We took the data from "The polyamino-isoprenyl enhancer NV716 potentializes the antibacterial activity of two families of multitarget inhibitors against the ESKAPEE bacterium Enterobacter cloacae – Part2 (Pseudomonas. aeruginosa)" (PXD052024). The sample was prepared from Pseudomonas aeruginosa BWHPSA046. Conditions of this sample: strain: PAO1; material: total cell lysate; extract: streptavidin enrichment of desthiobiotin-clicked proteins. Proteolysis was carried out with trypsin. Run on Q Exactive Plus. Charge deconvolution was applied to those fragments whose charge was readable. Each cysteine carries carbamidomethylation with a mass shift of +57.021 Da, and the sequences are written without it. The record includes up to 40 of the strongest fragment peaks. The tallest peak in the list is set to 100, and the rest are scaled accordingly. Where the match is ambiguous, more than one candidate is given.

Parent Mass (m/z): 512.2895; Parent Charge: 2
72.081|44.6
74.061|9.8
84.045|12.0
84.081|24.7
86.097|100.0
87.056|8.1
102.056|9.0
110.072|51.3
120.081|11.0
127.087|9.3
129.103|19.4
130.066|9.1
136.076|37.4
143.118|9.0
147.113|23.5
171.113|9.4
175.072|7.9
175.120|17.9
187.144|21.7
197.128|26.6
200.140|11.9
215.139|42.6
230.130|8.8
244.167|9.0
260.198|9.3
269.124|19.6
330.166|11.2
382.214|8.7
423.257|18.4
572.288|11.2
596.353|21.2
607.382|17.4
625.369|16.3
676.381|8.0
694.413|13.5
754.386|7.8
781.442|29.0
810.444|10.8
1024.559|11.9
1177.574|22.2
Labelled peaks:
| m/z | ion |
|---|---|
| 84.05 | imm. E-H2O |
| 84.08 | imm. K-NH3 |
| 86.10 | imm. L/I |
| 102.06 | a(1) |
| 129.10 | y(1)-H2O |
| 136.08 | imm. Y |
| 147.11 | y(1) |
| 175.07 | int. SS |
| 215.14 | a(2) |
| 260.20 | y(2) |
| 330.17 | b(3) |
| 423.26 | y(3) |
| 607.38 | y(5) |
| 694.41 | y(6) |
| 781.44 | y(7) |
Interpretation: ELSSAIYLK
ID confidence: confident
Modified residues: none
Formula: C47H78N10O15
Calculated mass: 1022.5648 Da
Mass error: -0.4 ppm
Explained intensity: 49%
Cleavages seen: 6 of 8
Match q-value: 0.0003
Protein: Methionine--tRNA ligase (metG, Q9HYC7)
Taxon: Pseudomonas aeruginosa
Stretches of unproven order: E1-L2, A5-I6